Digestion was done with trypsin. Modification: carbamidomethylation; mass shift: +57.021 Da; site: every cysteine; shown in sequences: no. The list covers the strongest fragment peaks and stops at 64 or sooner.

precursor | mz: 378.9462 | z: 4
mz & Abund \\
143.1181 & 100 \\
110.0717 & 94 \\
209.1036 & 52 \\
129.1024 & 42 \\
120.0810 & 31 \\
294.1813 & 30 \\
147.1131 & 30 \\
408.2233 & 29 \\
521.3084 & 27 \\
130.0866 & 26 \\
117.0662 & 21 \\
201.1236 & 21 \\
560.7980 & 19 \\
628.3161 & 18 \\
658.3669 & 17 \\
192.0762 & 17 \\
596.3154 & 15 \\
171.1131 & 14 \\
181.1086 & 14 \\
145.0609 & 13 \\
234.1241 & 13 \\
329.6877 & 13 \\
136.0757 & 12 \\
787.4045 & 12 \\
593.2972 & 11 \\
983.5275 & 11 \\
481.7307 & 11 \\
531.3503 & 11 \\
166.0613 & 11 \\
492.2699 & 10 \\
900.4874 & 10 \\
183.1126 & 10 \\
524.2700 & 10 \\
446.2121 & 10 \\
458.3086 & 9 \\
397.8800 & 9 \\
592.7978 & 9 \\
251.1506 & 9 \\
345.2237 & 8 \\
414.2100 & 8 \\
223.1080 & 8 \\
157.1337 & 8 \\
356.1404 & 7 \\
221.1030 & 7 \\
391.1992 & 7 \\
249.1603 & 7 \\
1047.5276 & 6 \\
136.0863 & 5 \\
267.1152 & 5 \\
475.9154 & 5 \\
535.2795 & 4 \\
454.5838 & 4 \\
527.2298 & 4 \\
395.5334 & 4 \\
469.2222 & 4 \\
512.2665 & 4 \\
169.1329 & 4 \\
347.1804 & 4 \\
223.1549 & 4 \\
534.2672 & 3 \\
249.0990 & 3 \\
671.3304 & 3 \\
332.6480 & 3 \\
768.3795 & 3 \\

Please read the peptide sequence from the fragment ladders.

A precursor at m/z 378.9462 with charge 4+ means a neutral mass of 1511.756 Da.

Take water plus a proton (19.018) as the start and read the y series from the C-terminus:
y1 147.1131: +128.0953 = K
y2 294.1813: +147.0682 = F
y3 408.2233: +114.0420 = N
y4 521.3084: +113.0851 = L/I
y5 658.3669: +137.0585 = H
y6 787.4045: +129.0376 = E
y7 900.4874: +113.0829 = L/I
y8 1047.5276: +147.0402 = M(+15.99)
Delta (MH+ - last y): 465.24 = a gap, not read here

From these steps alone: [gap 465.24]M(+15.99)LEHLNFK. I and L are not distinguished.

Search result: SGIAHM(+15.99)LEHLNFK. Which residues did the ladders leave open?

465.24 Da is SGIAH, whose residues add up to 465.234.
Calculated mass 1511.755 Da; observed 1511.756 Da.

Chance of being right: 0.99
Peak labels: 143.1181 -> int(GI-CO) | 110.0717 -> imm H | 209.1036 -> int(AH) | 129.1024 -> y1-H2O | 120.0810 -> imm F | 294.1813 -> y2 | 147.1131 -> y1 | 408.2233 -> y3 | 521.3084 -> y4 | 130.0866 -> y1-NH3 | 117.0662 -> a2 | 560.7980 -> y9-CH4SO++ | 628.3161 -> y10++ | 658.3669 -> y5 | 596.3154 -> y10-CH4SO++ | 171.1131 -> int(GI) | 181.1086 -> int(AH-CO) | 145.0609 -> b2 | 329.6877 -> y5++ | 787.4045 -> y6 | 593.2972 -> y9++ iso1 | 983.5275 -> y8-CH4SO | 492.2699 -> y8-CH4SO++ | 900.4874 -> y7 | 524.2700 -> y8++ | 592.7978 -> y9++ | 251.1506 -> int(HL) | 356.1404 -> int(AHM(+15.99)) | 391.1992 -> y3-NH3 | 1047.5276 -> y8 | 475.9154 -> y12+++ | 527.2298 -> int(HM(+15.99)LE) | 395.5334 -> y9+++ | 469.2222 -> int(IAHM(+15.99)) | 223.1549 -> int(HL-CO)